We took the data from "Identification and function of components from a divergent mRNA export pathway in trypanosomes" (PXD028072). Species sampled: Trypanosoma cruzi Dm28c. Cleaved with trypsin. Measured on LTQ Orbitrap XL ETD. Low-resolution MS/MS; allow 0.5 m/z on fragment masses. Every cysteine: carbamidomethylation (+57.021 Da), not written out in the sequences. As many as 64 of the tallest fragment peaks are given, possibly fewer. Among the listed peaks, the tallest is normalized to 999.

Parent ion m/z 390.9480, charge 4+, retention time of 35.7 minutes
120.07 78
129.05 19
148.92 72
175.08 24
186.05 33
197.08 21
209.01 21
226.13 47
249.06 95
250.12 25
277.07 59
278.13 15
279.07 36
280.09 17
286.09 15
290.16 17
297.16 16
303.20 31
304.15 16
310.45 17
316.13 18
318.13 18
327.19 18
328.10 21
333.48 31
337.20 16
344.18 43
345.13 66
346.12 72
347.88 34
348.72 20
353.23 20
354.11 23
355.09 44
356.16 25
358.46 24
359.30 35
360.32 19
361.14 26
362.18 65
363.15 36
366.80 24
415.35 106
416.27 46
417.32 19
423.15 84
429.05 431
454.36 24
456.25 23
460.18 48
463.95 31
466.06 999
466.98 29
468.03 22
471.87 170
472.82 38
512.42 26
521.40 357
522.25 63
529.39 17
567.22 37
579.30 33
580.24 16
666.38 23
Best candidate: FEDKPDYSYLKR - 0.99
Calculated monoisotopic mass: 1559.7620 Da | Precursor error: +0.6 ppm | Precursor neutral mass: 1559.763 Da | Order taken from the database: D3-K4, P5-D6, Y9-L10
Marked peaks: 175.08 (y(1)), 249.06 (a(2)), 277.07 (b(2)), 303.20 (y(2)), 415.35 (y(6)++), 423.15 (y(10)-H2O+++), 429.05 (y(10)+++), 466.06 (y(11)-H2O+++), 471.87 (y(11)+++), 521.40 (y(8)++), 579.30 (y(4)), 580.24 (y(4) iso1), 666.38 (y(5))